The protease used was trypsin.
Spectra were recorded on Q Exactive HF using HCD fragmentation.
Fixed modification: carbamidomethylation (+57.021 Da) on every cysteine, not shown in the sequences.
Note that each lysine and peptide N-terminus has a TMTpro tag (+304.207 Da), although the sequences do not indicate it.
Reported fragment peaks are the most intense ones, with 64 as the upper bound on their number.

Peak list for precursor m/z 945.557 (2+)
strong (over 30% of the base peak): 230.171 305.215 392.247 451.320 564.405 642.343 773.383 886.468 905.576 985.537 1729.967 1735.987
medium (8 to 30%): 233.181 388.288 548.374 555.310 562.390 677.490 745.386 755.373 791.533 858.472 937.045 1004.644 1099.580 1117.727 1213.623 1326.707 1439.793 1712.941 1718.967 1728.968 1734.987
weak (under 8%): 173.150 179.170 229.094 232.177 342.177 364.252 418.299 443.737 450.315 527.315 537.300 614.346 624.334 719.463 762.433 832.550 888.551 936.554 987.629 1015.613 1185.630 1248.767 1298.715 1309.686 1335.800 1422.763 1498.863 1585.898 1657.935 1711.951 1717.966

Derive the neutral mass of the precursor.
By the relation M = (m/z − 1.00728) × 2, M is 1889.099 Da.

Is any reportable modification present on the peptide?
None to report.

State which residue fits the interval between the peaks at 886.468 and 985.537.
The difference is 99.069, which corresponds to valine (V), residue mass 99.068.

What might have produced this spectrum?
SYSMIVNNLLK (near certain)

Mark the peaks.
int NN at 229.094; intact tag at 305.215; int NNL at 342.177; a1 at 364.252; b1 at 392.247; y1 at 451.320; a2 at 527.315; b2-H2O at 537.300; b2 at 555.310; y2 at 564.405; a3 at 614.346; b3-H2O at 624.334; b3 at 642.343; y3 at 677.490; a4 at 745.386; b4-H2O at 755.373; b4 at 773.383; y4 at 791.533; a5 at 858.472; b5 at 886.468; y5-NH3 at 888.551; y5 at 905.576; precursor-H2O^2 at 936.554; precursor-NH3^2 at 937.045; b6 at 985.537; y6 at 1004.644; b7 at 1099.580; y7 at 1117.727; a8 at 1185.630; b8 at 1213.623; y8 at 1248.767; a9 at 1298.715; b9-NH3 at 1309.686; b9 at 1326.707; y9 at 1335.800; b10-NH3 at 1422.763; b10 at 1439.793; y10 at 1498.863

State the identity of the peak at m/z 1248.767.
mz=1248.767; ion=y8; description=the last 8 residues (MIVNNLLK), charge 1+

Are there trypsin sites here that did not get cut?
Missed cleavages: none.

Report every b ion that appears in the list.
b1, b2, b3, b4, b5, b6, b7, b8, b9 and b10.

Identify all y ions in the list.
y1, y2, y3, y4, y5, y6, y7, y8, y9 and y10.